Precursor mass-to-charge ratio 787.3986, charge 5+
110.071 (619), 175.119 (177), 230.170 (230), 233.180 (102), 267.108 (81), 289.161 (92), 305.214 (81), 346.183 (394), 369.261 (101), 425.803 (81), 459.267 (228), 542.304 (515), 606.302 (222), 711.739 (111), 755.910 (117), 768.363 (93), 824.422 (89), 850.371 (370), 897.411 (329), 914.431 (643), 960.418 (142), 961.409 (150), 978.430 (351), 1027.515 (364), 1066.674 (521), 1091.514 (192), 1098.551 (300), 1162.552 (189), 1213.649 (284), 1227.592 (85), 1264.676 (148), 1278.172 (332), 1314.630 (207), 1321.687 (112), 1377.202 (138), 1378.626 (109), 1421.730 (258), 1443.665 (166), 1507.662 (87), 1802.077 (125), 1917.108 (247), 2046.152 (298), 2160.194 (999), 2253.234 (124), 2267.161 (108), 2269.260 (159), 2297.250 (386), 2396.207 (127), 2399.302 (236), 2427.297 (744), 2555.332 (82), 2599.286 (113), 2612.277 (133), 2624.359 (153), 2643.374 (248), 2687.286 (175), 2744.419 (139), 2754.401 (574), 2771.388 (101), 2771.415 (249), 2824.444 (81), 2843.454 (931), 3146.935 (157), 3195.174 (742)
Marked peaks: 175.119 = y1; 289.161 = y2; 346.183 = y3; 459.267 = y4; 606.302 = y5; 850.371 = y7; 978.430 = y8; 1091.514 = y9; 1162.552 = y10; 1378.626 = y12; 1507.662 = y13; 369.261 = b1++; 425.803 = b2++; 1066.674 = b4; 1802.077 = b8; 1917.108 = b9; 2046.152 = b10; 2160.194 = b11; 2297.250 = b12; 1213.649 = b13++; 2555.332 = b14; 1278.172 = b14++; 1321.687 = b15++; 2771.415 = b16; 1421.730 = b17++; 542.304 = y5-CH4SO; 914.431 = y8-CH4SO; 960.418 = y8-H2O; 961.409 = y8-NH3; 1027.515 = y9-CH4SO; 1098.551 = y10-CH4SO; 1227.592 = y11-CH4SO; 1314.630 = y12-CH4SO; 1443.665 = y13-CH4SO; 2624.359 = b15-H2O; 2754.401 = b16-NH3; 1377.202 = b16-H2O++; 2824.444 = b17-H2O; 2269.260 = a12; 267.108 = int(HE); 110.071 = imm H; 305.214 = cleaved tag
Call: [TMTpro]-K[TMTpro]LTDTSK[TMTpro]DDENHEESEALQEDM[Oxidation]LGNR - 99%
Protein match: Cell division cycle and apoptosis regulator protein 1 (Ccar1, Q8CH18)
Protein's organism: Mus musculus
Order taken from the database: T3-D4, T5-D8, E20-D21

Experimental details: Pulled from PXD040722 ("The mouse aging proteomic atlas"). Sample organism: Mus musculus. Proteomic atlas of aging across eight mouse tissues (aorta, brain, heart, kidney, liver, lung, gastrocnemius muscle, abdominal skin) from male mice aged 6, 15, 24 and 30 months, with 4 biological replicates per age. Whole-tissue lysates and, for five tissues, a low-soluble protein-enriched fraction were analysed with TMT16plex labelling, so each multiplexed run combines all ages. Conditions of this sample: strain: C57BL/6J; genotype: wild type; mixed in run: ages 6, 15, 24 and 30 months. Proteins were proteolysed with trypsin. Acquisition instrument: Orbitrap Fusion Lumos.